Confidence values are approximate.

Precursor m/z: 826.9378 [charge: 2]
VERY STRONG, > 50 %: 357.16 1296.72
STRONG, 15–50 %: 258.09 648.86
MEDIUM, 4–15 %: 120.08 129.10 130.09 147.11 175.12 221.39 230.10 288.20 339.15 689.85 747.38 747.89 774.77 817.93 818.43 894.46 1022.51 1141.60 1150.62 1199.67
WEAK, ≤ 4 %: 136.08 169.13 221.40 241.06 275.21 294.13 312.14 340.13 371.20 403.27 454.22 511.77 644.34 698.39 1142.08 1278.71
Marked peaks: 129.10 is y1-H2O, 130.09 is y1-NH3, 147.11 is y1, 230.10 is a2, 258.09 is b2, 275.21 is y2, 339.15 is b3-H2O, 357.16 is b3, 403.27 is y3, 454.22 is b4, 648.86 is y11++, 698.39 is y12++, 817.93 is precursor-H2O++, 818.43 is precursor-NH3++, 1199.67 is y10, 1278.71 is y11-H2O, 1296.72 is y11
Match: C[Carbamidomethyl]PVPPTQELLDQKK (confidence 99%)
Chemical formula: C72H121N19O23S; Intensity explained: 73%; Protein: Protein mono-ADP-ribosyltransferase PARP9 (PARP9, Q8IXQ6); Protein positions: 646-659; Order not fixed by the main ion series: C1-P2, P5-D11

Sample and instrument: Derived from Homo sapiens. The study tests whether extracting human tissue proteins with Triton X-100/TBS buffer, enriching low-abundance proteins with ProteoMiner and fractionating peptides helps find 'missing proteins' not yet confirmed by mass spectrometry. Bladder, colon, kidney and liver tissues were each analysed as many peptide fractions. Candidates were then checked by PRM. The sample: material: kidney tissue; method: LC-MS/MS, Q Exactive HF. Proteins were digested with trypsin. Fragmentation was done with HCD.